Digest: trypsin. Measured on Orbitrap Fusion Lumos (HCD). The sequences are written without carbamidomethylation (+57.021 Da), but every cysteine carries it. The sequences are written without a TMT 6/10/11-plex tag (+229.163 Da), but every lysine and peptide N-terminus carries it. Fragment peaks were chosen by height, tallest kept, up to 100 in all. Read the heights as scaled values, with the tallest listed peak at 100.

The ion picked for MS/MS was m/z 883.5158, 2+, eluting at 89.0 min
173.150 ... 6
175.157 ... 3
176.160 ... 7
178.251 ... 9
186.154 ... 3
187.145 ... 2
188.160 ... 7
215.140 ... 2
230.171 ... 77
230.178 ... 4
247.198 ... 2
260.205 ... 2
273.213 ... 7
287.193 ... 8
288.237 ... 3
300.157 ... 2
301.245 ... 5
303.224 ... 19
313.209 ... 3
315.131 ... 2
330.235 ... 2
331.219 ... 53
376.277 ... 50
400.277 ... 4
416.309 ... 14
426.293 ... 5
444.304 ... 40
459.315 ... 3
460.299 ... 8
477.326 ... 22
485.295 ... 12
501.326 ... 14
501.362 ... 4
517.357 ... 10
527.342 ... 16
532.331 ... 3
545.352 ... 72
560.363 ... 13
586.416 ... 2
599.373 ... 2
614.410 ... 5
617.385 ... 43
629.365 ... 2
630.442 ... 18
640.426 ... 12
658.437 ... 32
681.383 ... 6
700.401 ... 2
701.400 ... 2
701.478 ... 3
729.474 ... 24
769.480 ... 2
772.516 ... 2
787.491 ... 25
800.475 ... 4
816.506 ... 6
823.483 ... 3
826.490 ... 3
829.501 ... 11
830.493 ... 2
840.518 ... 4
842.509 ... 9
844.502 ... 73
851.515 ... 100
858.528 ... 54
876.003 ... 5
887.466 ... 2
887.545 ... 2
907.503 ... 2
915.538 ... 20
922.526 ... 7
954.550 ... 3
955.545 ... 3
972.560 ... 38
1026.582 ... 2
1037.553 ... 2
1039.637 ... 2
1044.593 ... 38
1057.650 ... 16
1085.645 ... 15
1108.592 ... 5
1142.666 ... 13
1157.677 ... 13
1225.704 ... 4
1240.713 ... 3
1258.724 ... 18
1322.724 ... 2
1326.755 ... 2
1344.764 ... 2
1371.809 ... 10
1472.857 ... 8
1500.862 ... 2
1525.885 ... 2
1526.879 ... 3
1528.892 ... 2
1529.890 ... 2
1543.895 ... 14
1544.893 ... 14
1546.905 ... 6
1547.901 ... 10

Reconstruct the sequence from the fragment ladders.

With m/z 883.5158 and charge 2+, the precursor has a neutral mass of 1765.017 Da.

y series from the C-terminal end, starting value H2O + H+ (19.018):
y1 376.277: +357.259 = K(+229.16)
y2 477.326: +101.049 = T
y4 681.383: +204.057 = perhaps G + M(+15.99) (order unknown)
y ion 922.526: +241.143 = perhaps L/I + Q (order unknown)
y ion 1037.553: +115.027 = D
y ion 1108.592: +71.039 = A
y ion 1322.724: +214.132 = perhaps L/I + T (order unknown)
From: last y ion; to: whole peptide (MH+); difference: 443.30 = perhaps L/I + T, after taking off the terminal +229.16 (order unknown)

Take a proton (1.007) as the start and read the b series from the N-terminus:
b1 331.219: +330.212 = T with the terminal +229.16
b2 444.304: +113.085 = L/I
b3 545.352: +101.048 = T
b4 658.437: +113.085 = L/I
b5 729.474: +71.037 = A
b6 844.502: +115.028 = D
b7 915.538: +71.036 = A
b8 972.560: +57.022 = G
b9 1085.645: +113.085 = L/I
b10 1142.666: +57.021 = G
From the end of the b ladder to the whole peptide (MH+, less water): 605.35 = a gap, left open

Between the cleavages of b 1142.666 and y 477.326, by the precursor mass: 147.04 = M(+15.99)

The match is TLTIADAGIGM(ox)TK (calculated mass 1765.006 Da). The mass differences alone cannot distinguish L from I.

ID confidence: 99%
Annotated peaks:
- y1, 376.277
- y2, 477.326
- y4, 681.383
- y7, 922.526
- y8, 1037.553
- y9, 1108.592
- y11, 1322.724
- b1, 331.219
- b2, 444.304
- b3, 545.352
- b4, 658.437
- b5, 729.474
- b6, 844.502
- b7, 915.538
- b8, 972.560
- b9, 1085.645
- b10, 1142.666
- y2-H2O, 459.315
- y2-NH3, 460.299
- y3-CH4SO, 560.363
- y4-CH4SO, 617.385
- y6-CH4SO, 787.491
- y7-CH4SO, 858.528
- y9-CH4SO, 1044.593
- y10-CH4SO, 1157.677
- y11-CH4SO, 1258.724
- y12-CH4SO, 1371.809
- b2-H2O, 426.293
- b3-H2O, 527.342
- b4-H2O, 640.426
- b6-H2O, 826.490
- b8-H2O, 954.550
- b11-CH4SO, 1225.704
- b12-CH4SO, 1326.755
- a1, 303.224
- a2, 416.309
- a3, 517.357
- a4, 630.442
- a5, 701.478
- a6, 816.506
- a7, 887.545
- a9, 1057.650
- p-CH4SO^2, 851.515
- int LT-CO, 187.145
- int LT, 215.140
- int IAD, 300.157
- int ADAG, 315.131
- intact tag, 230.171
- b8-H2O+i, 955.545